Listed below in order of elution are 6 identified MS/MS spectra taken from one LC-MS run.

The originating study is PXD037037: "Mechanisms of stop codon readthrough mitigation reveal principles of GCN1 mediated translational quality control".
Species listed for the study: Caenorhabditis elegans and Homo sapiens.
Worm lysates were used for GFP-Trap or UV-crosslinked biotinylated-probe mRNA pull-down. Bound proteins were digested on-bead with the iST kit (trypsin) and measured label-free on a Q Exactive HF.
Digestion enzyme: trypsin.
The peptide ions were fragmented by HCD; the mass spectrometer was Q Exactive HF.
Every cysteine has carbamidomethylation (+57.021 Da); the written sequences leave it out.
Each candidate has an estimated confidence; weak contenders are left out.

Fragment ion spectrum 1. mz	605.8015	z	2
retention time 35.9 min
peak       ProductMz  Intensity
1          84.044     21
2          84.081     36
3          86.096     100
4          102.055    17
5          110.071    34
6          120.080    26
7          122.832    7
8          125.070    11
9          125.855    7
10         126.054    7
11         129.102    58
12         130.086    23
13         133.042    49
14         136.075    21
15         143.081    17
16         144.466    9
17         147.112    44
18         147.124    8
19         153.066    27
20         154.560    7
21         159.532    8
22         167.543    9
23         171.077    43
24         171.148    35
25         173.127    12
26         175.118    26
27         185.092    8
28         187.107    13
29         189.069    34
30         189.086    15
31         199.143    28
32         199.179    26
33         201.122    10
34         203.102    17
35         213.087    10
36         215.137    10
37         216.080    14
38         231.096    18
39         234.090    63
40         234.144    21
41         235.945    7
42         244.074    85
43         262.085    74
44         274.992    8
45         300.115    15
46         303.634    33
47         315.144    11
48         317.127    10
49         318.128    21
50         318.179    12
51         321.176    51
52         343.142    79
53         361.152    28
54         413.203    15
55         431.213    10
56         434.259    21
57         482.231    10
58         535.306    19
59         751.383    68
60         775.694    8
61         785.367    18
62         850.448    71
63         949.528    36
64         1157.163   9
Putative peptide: CTVVSETISSK 0.99
Marked peaks: 147.112 (y1) | 234.144 (y2) | 321.176 (y3) | 434.259 (y4) | 535.306 (y5) | 751.383 (y7) | 850.448 (y8) | 949.528 (y9) | 262.085 (b2) | 361.152 (b3) | 129.102 (y1-18) | 130.086 (y1-17) | 244.074 (b2-18) | 343.142 (b3-18) | 133.042 (a1) | 234.090 (a2) | 171.148 (int. VV-28) | 173.127 (int. TV-28) | 187.107 (int. VS) | 199.143 (int. VV) | 201.122 (int. TV) | 203.102 (int. ET-28) | 213.087 (int. ET-18) | 215.137 (int. TI) | 231.096 (int. ET) | 318.128 (int. SET) | 431.213 (int. SETI) | 84.044 (E-18 immonium) | 84.081 (K-17 immonium) | 86.096 (L/I immonium) | 102.055 (E immonium)

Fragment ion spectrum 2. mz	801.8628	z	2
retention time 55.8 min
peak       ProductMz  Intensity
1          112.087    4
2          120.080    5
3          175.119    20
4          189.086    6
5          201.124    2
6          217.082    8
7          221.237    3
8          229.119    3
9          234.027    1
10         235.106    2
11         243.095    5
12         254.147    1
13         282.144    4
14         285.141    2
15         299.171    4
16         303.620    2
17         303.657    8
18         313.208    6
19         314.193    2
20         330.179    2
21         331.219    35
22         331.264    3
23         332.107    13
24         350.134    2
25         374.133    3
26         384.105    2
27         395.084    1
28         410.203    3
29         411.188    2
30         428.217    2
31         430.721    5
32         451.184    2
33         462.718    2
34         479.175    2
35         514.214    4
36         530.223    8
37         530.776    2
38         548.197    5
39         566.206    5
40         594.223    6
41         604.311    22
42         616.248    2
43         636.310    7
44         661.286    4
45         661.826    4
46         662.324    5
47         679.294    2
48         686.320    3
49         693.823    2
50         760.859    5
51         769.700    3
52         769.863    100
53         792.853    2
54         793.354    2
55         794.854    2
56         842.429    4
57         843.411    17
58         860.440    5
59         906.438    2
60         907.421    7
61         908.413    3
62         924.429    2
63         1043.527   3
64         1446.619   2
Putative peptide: SEDFSLPAYM(ox)DRR 0.99
Marked peaks: 175.119 (y1) | 331.219 (y2) | 924.429 (y7) | 462.718 (y7^2+) | 636.310 (y10^2+) | 693.823 (y11^2+) | 217.082 (b2) | 332.107 (b3) | 479.175 (b4) | 566.206 (b5) | 679.294 (b6) | 313.208 (y2-18) | 314.193 (y2-17) | 430.721 (y7-64^2+) | 604.311 (y10-64^2+) | 661.826 (y11-64^2+) | 548.197 (b5-18) | 661.286 (b6-18) | 189.086 (a2) | 769.863 (parent-64^2+) | 792.853 (parent-18^2+) | 793.354 (parent-17^2+) | 350.134 (int. DFS) | 594.223 (int. PAYM(ox)D) | 112.087 (R-17 immonium) | 120.080 (F immonium) | 662.324 (y11-64^2+ iso1)

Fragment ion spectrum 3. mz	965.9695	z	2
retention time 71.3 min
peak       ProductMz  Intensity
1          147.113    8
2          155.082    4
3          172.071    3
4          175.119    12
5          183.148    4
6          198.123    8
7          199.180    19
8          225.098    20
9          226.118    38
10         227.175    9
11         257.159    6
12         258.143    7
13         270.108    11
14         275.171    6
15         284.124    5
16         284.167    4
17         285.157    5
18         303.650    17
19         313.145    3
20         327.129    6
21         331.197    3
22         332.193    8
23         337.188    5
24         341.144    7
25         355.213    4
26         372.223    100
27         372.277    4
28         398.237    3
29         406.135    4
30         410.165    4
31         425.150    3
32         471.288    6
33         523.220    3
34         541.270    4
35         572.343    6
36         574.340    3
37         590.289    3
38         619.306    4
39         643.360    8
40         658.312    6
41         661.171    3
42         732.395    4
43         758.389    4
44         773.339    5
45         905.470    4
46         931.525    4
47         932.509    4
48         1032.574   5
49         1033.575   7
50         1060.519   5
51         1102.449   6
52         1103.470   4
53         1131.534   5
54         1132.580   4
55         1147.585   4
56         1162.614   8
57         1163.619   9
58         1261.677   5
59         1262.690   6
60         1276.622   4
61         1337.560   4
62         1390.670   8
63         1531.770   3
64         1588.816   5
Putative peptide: GPADSLSTAAGAAELSAEGAGK 0.90
Marked peaks: 147.113 (y1) | 275.171 (y3) | 332.193 (y4) | 619.306 (y7) | 732.395 (y8) | 1060.519 (y12) | 1390.670 (y16) | 155.082 (b2) | 226.118 (b3) | 341.144 (b4) | 541.270 (b6) | 257.159 (y3-18) | 258.143 (y3-17) | 410.165 (b5-18) | 198.123 (a3) | 284.124 (int. PAD)

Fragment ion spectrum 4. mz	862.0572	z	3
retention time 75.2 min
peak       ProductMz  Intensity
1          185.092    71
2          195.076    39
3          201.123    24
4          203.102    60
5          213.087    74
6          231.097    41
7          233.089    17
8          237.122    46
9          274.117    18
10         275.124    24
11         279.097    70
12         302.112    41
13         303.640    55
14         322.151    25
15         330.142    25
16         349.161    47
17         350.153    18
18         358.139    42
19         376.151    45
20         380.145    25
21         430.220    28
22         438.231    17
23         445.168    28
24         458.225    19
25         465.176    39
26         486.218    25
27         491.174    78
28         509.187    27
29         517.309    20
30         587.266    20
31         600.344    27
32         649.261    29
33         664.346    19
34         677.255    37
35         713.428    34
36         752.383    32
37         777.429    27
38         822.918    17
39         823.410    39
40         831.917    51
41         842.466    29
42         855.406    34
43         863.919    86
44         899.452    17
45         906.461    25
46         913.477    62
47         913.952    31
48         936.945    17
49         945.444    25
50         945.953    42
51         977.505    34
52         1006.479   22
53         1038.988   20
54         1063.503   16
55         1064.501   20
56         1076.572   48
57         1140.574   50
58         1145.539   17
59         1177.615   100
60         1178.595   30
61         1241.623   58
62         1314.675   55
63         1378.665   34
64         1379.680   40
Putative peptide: ETYDWYPNHHTYAELM(ox)QTLR 0.99
Marked peaks: 517.309 (y4) | 664.346 (y5) | 777.429 (y6) | 906.461 (y7) | 977.505 (y8) | 1140.574 (y9) | 1241.623 (y10) | 1378.665 (y11) | 863.919 (y14^2+) | 945.444 (y15^2+) | 231.097 (b2) | 509.187 (b4) | 600.344 (y5-64) | 713.428 (y6-64) | 842.466 (y7-64) | 1076.572 (y9-64) | 1177.615 (y10-64) | 1314.675 (y11-64) | 831.917 (y14-64^2+) | 855.406 (y14-17^2+) | 936.945 (y15-17^2+) | 213.087 (b2-18) | 376.151 (b3-18) | 491.174 (b4-18) | 677.255 (b5-18) | 203.102 (a2) | 349.161 (int. PNH) | 380.145 (int. TYD) | 465.176 (int. YDW) | 486.218 (int. PNHH) | 587.266 (int. PNHHT) | 945.953 (y15^2+ iso1)

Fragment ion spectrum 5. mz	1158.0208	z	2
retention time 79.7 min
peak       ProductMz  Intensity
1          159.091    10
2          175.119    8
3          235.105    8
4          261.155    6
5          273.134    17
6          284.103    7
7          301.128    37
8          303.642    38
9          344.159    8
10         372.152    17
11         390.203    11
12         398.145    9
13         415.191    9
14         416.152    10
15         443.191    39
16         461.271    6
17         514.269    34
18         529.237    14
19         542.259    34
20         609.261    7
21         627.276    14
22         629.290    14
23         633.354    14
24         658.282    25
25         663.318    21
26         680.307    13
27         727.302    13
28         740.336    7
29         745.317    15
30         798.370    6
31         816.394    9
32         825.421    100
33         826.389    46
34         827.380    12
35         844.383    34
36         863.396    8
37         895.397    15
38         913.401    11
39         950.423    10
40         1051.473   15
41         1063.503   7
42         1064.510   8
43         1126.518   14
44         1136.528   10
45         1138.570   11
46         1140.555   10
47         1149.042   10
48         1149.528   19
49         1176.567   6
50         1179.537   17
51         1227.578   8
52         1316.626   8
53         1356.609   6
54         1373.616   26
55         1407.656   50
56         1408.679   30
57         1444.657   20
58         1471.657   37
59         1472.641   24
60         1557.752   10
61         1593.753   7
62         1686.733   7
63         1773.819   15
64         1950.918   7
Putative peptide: HYDLESVPM(ox)TWDPVDQNPR 0.99
Marked peaks: 175.119 (y1) | 514.269 (y4) | 629.290 (y5) | 825.421 (y7) | 1126.518 (y9) | 1227.578 (y10) | 1471.657 (y12) | 301.128 (b2) | 416.152 (b3) | 529.237 (b4) | 658.282 (b5) | 745.317 (b6) | 844.383 (b7) | 1686.733 (b14) | 1356.609 (y11-18) | 1407.656 (y12-64) | 1593.753 (y14-64) | 1950.918 (y17-64) | 398.145 (b3-18) | 727.302 (b6-18) | 826.389 (b7-18) | 1472.641 (b12-18) | 273.134 (a2) | 1149.528 (parent-17^2+) | 159.091 (W immonium)

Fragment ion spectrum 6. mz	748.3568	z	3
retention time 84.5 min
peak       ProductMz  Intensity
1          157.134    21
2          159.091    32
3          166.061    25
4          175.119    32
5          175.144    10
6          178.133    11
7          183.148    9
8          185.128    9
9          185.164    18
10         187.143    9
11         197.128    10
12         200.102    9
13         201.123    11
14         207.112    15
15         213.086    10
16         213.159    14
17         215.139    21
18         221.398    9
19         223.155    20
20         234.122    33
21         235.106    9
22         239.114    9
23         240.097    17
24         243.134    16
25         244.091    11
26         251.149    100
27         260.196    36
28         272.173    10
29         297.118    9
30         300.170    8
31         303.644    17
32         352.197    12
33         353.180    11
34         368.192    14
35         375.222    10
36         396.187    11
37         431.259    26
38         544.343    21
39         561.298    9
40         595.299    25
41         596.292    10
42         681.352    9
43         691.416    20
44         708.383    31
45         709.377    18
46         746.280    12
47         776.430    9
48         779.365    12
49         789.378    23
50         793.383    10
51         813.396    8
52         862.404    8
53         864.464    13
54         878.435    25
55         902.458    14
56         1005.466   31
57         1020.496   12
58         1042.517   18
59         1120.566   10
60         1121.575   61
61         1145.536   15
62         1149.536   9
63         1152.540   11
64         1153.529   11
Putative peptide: LHTLVTEHCFPDMTWDIK 0.90
Marked peaks: 260.196 (y2) | 375.222 (y3) | 561.298 (y4) | 793.383 (y6) | 1005.466 (y8) | 1152.540 (y9) | 251.149 (b2) | 352.197 (b3) | 776.430 (b7-18) | 223.155 (a2) | 746.280 (int. PDMTWD) | 159.091 (W immonium)